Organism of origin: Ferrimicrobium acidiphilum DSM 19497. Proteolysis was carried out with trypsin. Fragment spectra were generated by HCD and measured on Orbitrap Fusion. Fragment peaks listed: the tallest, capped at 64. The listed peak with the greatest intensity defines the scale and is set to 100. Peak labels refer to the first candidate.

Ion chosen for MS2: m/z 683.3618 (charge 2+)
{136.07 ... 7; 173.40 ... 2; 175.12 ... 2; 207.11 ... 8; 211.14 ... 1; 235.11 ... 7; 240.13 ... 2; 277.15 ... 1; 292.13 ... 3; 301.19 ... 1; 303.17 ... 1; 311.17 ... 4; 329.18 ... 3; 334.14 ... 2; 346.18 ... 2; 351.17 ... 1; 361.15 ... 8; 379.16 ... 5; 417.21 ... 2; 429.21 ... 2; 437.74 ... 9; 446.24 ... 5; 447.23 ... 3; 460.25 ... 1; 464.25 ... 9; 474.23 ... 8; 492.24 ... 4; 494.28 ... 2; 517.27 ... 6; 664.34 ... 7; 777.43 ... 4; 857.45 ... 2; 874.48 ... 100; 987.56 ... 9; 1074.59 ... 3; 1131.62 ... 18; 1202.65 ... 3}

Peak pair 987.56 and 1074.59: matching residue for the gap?
The difference is 87.03, which corresponds to serine (S), residue mass 87.03.

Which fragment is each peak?
874.48 is y8 | 1131.62 is y11 | 987.56 is y9 | 437.74 is y8(2+) | 464.25 is a5 | 207.11 is a2 | 361.15 is b4-H2O | 474.23 is b5-H2O | 664.34 is y6 | 235.11 is b2 | 136.07 is imm Y | 517.27 is y5 | 379.16 is b4 | 777.43 is y7 | 492.24 is b5 | 1074.59 is y10 | 1202.65 is y12 | 292.13 is b3 | 329.18 is AGSL internal | 175.12 is y1 | 494.28 is y9(2+) | 857.45 is y8-NH3 | 351.17 is a4 | 460.25 is y4 | 211.14 is LP internal

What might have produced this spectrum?
YAGSLPLFGGIDR 99%

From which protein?
3-hydroxyacyl-[acyl-carrier-protein] dehydratase FabZ (fabZ, A0A0D8FR67), residues 77 to 89.

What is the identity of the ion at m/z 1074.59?
The peak at m/z 1074.59 belongs to y10, i.e. the last 10 residues (SLPLFGGIDR), charge 1+.

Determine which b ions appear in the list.
b2, b3, b4 and b5.

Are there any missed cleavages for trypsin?
There are none.